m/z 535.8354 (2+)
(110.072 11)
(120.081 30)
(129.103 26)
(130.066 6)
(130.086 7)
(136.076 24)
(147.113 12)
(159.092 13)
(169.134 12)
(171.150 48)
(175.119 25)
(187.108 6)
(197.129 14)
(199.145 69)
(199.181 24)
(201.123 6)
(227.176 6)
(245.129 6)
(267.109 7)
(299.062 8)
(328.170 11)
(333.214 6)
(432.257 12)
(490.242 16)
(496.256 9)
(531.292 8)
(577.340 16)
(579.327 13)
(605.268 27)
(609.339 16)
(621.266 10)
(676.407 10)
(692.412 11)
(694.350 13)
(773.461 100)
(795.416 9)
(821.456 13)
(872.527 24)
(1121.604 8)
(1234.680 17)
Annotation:
129.10 → y(1)-H2O
130.09 → y(1)-NH3
147.11 → y(1)
169.13 → int. VP-CO
171.15 → a(2)
187.11 → int. SV
197.13 → int. VP
199.15 → b(2)
201.12 → int. LS
328.17 → int. PVM
333.21 → y(3)
577.34 → y(5)
676.41 → y(6)
773.46 → y(7)
872.53 → y(8)
Assignment: VVVPVMLSVK (0.99)
Monoisotopic mass: 1069.6569 Da | Cleavages seen: 6 of 9 | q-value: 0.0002 | From protein: Armadillo/beta-catenin-like repeat (Tb10.61.2450, Q388H0)

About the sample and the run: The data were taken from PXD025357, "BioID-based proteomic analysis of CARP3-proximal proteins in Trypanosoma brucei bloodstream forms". Taxon: Trypanosoma brucei. The sample: material: cells; time: bloodstream form. The digestion used trypsin. For these measurements the instrument was Q Exactive. Multiply charged fragments may be listed at their singly charged m/z, since the data were charge-deconvoluted.